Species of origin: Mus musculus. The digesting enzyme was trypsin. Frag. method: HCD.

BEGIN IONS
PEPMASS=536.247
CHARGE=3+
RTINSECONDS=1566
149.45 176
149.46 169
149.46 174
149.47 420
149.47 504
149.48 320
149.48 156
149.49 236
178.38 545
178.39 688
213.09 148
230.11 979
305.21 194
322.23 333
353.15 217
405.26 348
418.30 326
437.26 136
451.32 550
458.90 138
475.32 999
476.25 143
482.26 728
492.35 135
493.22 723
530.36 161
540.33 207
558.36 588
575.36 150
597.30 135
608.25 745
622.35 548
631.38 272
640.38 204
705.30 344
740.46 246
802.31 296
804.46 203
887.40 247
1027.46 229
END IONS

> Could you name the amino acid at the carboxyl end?
Residue: arginine (R).

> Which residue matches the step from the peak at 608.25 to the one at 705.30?
Taking the difference yields 97.05, in agreement with proline (P), residue mass 97.05.

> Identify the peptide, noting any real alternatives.
- [TMTpro]-LGM[Oxidation]LS[Phospho]PDGTC[Carbamidomethyl]R (99%)

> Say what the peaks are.
475.32 b2
608.25 y5
493.22 y4
558.36 b3-CH4SO
622.35 b3
705.30 y6
418.30 b1
887.40 y8-H3PO4
353.15 y6^2+
804.46 b5-H3PO4
305.21 whole tag

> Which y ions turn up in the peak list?
y4, y5 and y6.

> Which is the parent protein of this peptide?
Fatty acid synthase (Fasn, P19096), residues 203 to 213.

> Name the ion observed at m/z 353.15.
For m/z 353.15, the assignment is y6^2+: the last 6 residues (PDGTCR), charge 2+.